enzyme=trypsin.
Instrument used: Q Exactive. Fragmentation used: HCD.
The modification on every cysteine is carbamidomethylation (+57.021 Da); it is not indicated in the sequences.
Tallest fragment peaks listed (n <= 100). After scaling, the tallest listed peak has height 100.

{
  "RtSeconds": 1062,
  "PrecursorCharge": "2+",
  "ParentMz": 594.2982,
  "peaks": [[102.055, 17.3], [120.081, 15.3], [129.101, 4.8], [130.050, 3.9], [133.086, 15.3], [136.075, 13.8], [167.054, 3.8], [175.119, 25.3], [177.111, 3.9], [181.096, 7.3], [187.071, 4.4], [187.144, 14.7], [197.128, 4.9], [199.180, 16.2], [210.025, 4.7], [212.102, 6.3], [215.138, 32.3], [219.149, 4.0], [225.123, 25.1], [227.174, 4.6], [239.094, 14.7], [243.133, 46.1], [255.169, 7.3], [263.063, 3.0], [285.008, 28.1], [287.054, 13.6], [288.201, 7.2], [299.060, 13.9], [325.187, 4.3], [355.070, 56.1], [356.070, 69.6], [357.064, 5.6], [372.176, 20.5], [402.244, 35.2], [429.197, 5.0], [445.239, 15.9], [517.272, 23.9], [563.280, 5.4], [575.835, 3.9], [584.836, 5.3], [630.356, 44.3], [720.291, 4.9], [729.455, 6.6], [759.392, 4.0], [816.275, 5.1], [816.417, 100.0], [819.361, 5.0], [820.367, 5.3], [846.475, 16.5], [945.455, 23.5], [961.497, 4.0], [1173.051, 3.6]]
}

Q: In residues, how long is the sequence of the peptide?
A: Residue count: 10.

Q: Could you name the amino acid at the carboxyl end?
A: Arginine, i.e. R.

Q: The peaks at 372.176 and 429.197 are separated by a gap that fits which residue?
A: Gap 57.021: glycine (G), residue mass 57.021.

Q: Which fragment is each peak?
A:
- y1, 175.119
- y2, 288.201
- y3, 402.244
- y4, 517.272
- y5, 630.356
- y6, 759.392
- y7, 816.417
- y8, 945.455
- b1, 130.050
- b2, 243.133
- b3, 372.176
- b4, 429.197
- b2-H2O, 225.123
- a1, 102.055
- a2, 215.138
- int(EG), 187.071

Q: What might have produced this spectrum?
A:
1. [Formyl]-TLEGEIDNLR [good]